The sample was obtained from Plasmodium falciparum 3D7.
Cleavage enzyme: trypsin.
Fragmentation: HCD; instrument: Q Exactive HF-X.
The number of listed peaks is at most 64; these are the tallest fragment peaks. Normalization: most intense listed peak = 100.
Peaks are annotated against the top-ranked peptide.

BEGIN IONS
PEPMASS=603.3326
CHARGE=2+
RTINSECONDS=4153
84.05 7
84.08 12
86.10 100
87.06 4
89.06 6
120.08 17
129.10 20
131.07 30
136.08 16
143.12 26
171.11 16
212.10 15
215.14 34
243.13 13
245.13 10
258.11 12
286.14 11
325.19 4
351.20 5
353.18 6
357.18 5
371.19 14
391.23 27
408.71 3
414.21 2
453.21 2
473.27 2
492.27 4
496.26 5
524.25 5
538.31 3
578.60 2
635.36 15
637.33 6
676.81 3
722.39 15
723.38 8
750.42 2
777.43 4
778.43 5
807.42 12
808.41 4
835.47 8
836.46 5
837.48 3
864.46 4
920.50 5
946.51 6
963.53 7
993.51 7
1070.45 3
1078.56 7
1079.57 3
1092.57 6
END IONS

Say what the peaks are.
immonium E-H2O (84.05) | immonium K-NH3 (84.08) | immonium L/I (86.10) | immonium F (120.08) | y1-H2O (129.10) | a2 (215.14) | b2 (243.13) | int. PF (245.13) | int. EQ (258.11) | b3-H2O (353.18) | b3 (371.19) | y3 (391.23) | y8-H2O 2+ (473.27) | y4 (538.31) | y5 (635.36) | y6 (722.39) | y7 (835.47) | y8-NH3 (946.51) | y8 (963.53) | y9 (1092.57)

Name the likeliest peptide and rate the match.
  IEQLSPFPFK (prob. 0.99)

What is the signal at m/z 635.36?
m/z 635.36, ion y5, the last 5 residues (PFPFK), charge 1+.

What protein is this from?
2-oxoglutarate dehydrogenase E1 component (PF3D7_0820700, Q8I6S5), residues 925 to 934.

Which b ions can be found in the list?
b2 and b3.

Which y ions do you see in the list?
y3, y4, y5, y6, y7, y8 and y9.